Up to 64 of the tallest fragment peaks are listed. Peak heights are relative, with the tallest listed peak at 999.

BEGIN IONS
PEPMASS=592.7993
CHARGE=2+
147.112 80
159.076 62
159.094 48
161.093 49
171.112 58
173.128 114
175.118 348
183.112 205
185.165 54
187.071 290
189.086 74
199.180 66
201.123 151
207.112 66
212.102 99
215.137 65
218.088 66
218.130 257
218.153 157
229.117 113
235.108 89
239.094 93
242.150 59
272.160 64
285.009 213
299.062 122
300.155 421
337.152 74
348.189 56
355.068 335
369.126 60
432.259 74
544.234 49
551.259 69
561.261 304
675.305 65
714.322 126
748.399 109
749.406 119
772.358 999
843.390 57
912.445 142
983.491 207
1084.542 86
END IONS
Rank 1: GELLPNPSSDR, 0.99
Modified residues: none | Chemical formula: C49H81N15O19 | Theoretical neutral mass: 1183.5833 Da | Bond coverage: 6 of 10 | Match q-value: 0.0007 | Protein's organism: Homo sapiens | Neutral mass: 1183.584 Da | Order taken from the database: G1-E2, P7-D10
Fragment annotation: y_1 175.118 | y_5 561.261 | y_6 675.305 | y_7 772.358 | b_2 187.071 | b_3 300.155 | y_5-NH3 544.234 | a_2 159.076 | a_3 272.160 | int(PN) 212.102

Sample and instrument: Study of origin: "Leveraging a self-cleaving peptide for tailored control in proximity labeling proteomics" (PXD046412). Sample organism: Homo sapiens. Recorded for this sample: material: cells; extract: streptavidin pull-down of biotinylated proteins. Protease used: trypsin. Spectra from Q Exactive HF. These are deconvoluted peaks, so an ion of higher charge, the precursor included, can appear at its 1+ m/z.